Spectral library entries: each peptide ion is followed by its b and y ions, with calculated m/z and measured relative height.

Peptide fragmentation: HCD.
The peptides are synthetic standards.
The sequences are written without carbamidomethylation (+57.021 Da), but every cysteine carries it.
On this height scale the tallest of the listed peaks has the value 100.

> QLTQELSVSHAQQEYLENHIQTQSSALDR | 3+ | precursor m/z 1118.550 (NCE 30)
(1118.580, 100) "y_10"
(1005.496, 40) "y_9"
(175.119, 23) "y_1"
(1228.083, 22) "y_21^2+"
(877.437, 20) "y_8"
(1321.134, 18) "y_23^2+"
(1184.568, 13) "y_20^2+"
(242.150, 13) "b_2"
(1116.038, 12) "y_19^2+"
(628.323, 12) "y_11^2+"
(1369.682, 11) "y_12"
(648.331, 10) "y_6"
(343.198, 10) "b_3"
(1377.676, 10) "y_24^2+"
(1255.639, 10) "y_11"
(776.390, 9) "y_7"
(685.345, 9) "y_12^2+"
(1498.724, 8) "y_13"
(1277.618, 8) "y_22^2+"
(600.299, 8) "b_5"
(1556.750, 6) "y_27^2+"
(806.408, 6) "y_14^2+"
(887.940, 5) "y_15^2+"
(790.389, 5) "b_14^2+"
(561.299, 5) "y_5"
(952.461, 4) "y_16^2+"
(1442.197, 4) "y_25^2+"
(1080.519, 4) "y_18^2+"
(1016.490, 4) "y_17^2+"
(474.267, 4) "y_4"
(749.866, 4) "y_13^2+"
(290.146, 3) "y_2"
(1322.670, 3) "b_12"
(713.383, 3) "b_6"
(1175.077, 2) "b_20^2+"
(403.230, 2) "y_3"
(1774.872, 2) "y_15"
(1194.611, 2) "b_11"
(471.256, 2) "b_4"
(1611.808, 2) "y_14"
(1123.574, 2) "b_10"
(899.483, 2) "b_8"

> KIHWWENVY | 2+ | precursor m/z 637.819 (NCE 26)
(547.283, 100) "b_8^2+"
(497.748, 71) "b_7^2+"
(994.489, 25) "b_7"
(182.081, 21) "y_1"
(379.245, 19) "b_3"
(1093.558, 13) "b_8"
(281.150, 12) "y_2"
(565.325, 11) "b_4"
(880.446, 9) "b_6"
(751.404, 6) "b_5"
(440.727, 5) "b_6^2+"
(1033.453, 3) "y_7"
(242.186, 3) "b_2"
(395.193, 3) "y_3"
(710.314, 3) "y_5"
(896.394, 2) "y_6"
(376.206, 1) "b_5^2+"
(1146.537, 1) "y_8"

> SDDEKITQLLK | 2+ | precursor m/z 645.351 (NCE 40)
(147.113, 100) "y_1"
(203.066, 57) "b_2"
(318.093, 56) "b_3"
(260.197, 54) "y_2"
(602.387, 29) "y_5"
(688.315, 28) "b_6"
(447.136, 23) "b_4"
(715.471, 23) "y_6"
(373.281, 18) "y_3"
(917.421, 14) "b_8"
(789.362, 11) "b_7"
(843.566, 10) "y_7"
(575.231, 9) "b_5"
(501.340, 8) "y_4"
(1030.505, 4) "b_9"
(422.287, 4) "y_7^2+"
(544.322, 4) "y_9^2+"

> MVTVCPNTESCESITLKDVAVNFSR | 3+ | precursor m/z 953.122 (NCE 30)
(1134.052, 100) "y_20^2+"
(1214.068, 49) "y_21^2+"
(332.164, 37) "b_3"
(231.116, 30) "b_2"
(907.463, 28) "y_8"
(1035.558, 24) "y_9"
(1249.690, 20) "y_11"
(792.436, 18) "y_7"
(693.368, 16) "y_6"
(1028.504, 14) "y_18^2+"
(913.459, 14) "y_16^2+"
(523.262, 13) "y_4"
(1148.642, 13) "y_10"
(1085.526, 12) "y_19^2+"
(977.981, 11) "y_17^2+"
(1263.602, 9) "y_22^2+"
(1449.806, 9) "y_13"
(1314.126, 8) "y_23^2+"
(622.331, 7) "y_5"
(431.232, 6) "b_4"
(1578.849, 3) "y_14"
(175.119, 3) "y_1"
(1362.774, 3) "y_12"
(869.943, 2) "y_15^2+"
(409.219, 2) "y_3"
(262.151, 2) "y_2"
(518.283, 2) "y_9^2+"
(789.928, 2) "y_14^2+"
(625.349, 2) "y_11^2+"

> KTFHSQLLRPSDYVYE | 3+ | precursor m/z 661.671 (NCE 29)
(836.944, 100) "b_14^2+"
(311.124, 63) "y_2"
(787.410, 63) "b_13^2+"
(148.060, 35) "y_1"
(705.878, 31) "b_12^2+"
(918.476, 16) "b_15^2+"
(514.277, 5) "b_4"
(556.322, 2) "b_9^2+"
(1111.637, 2) "b_9"
(230.150, 2) "b_2"
(955.536, 1) "b_8"
(842.452, 1) "b_7"
(377.218, 1) "b_3"
(729.368, 1) "b_6"
(601.309, 1) "b_5"
(648.365, 1) "b_11^2+"
(410.192, 1) "y_3"
(301.158, 1) "b_5^2+"

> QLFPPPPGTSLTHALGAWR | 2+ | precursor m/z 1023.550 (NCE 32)
(732.391, 100) "y_14^2+"
(829.444, 82) "y_16^2+"
(780.918, 64) "y_15^2+"
(1463.775, 43) "y_14"
(1560.828, 31) "y_15"
(1657.881, 26) "y_16"
(1366.723, 25) "y_13"
(175.119, 23) "y_1"
(683.865, 15) "y_13^2+"
(242.150, 12) "b_2"
(959.520, 12) "y_18^2+"
(389.218, 11) "b_3"

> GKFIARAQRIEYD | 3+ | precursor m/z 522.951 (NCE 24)
(691.365, 100) "y_11^2+"
(617.831, 21) "y_10^2+"
(186.124, 17) "b_2"
(561.289, 8) "y_9^2+"
(333.192, 3) "b_3"
(717.404, 2) "b_12^2+"
(134.045, 2) "y_1"
(635.873, 2) "b_11^2+"
(446.276, 1) "b_4"
(297.108, 1) "y_2"
(525.770, 1) "y_8^2+"
(755.412, 1) "y_12^2+"
(695.336, 1) "y_5"

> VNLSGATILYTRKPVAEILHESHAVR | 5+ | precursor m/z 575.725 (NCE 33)
(707.064, 100) "y_18^3+"
(214.119, 60) "b_2"
(850.138, 52) "y_23^3+"
(778.441, 45) "y_20^3+"
(669.369, 42) "y_17^3+"
(698.358, 36) "y_6"
(835.417, 36) "y_7"
(821.127, 33) "y_22^3+"
(418.212, 33) "y_7^2+"
(744.759, 33) "y_19^3+"
(569.315, 31) "y_5"
(175.119, 28) "y_1"
(948.501, 16) "y_8"
(631.336, 13) "y_11^2+"
(421.226, 12) "y_11^3+"
(615.015, 11) "y_16^3+"
(474.754, 11) "y_8^2+"
(729.397, 11) "y_13^2+"
(1060.092, 11) "y_18^2+"
(482.283, 11) "y_4"
(531.296, 10) "y_9^2+"
(798.444, 10) "b_22^3+"
(345.224, 10) "y_3"
(1061.585, 10) "y_9"